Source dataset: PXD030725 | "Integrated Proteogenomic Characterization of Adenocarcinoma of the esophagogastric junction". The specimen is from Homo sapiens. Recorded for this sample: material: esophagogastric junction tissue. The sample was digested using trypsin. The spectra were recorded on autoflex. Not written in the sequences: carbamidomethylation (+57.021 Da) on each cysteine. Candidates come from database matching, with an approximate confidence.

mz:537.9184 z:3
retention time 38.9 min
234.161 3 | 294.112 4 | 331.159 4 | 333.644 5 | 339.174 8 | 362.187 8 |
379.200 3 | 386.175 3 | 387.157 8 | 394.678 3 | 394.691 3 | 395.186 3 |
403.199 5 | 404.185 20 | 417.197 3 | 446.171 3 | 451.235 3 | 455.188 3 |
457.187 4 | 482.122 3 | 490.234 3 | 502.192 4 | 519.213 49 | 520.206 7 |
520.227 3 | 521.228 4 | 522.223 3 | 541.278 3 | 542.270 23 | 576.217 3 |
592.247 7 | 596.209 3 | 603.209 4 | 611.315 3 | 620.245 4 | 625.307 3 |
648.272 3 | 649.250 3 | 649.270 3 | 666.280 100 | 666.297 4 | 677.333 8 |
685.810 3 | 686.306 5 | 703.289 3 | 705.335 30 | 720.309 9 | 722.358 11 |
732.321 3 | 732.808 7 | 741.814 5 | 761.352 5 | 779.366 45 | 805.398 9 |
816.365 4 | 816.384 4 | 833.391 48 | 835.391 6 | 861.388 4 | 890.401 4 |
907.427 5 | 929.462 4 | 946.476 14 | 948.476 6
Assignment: IQHYYQLFDNDR [0.99]
Formula: C73H102N20O22
Monoisotopic mass: 1610.7478 Da
Error: -8.9 ppm
Share of listed intensity explained: 72%
Protein: Nuclear transport factor 2 (NUTF2, P61970)
Neutral mass: 1610.733 Da
Interpreted peaks: 333.644 y5²⁺, 362.187 b3-NH3, 386.175 y3-H2O, 387.157 y3-NH3, 404.185 y3, 417.197 b6²⁺, 455.188 internal YYQ, 502.192 y4-NH3, 519.213 y4, 542.270 b4, 592.247 internal QHYY, 648.272 y5-H2O, 649.250 y5-NH3, 666.280 y5, 677.333 a5, 685.810 y10²⁺, 686.306 y10²⁺ 13C, 705.335 b5, 761.352 y6-H2O, 779.366 y6, 805.398 a6, 816.365 b6-NH3, 833.391 b6, 890.401 y7-NH3, 907.427 y7, 946.476 b7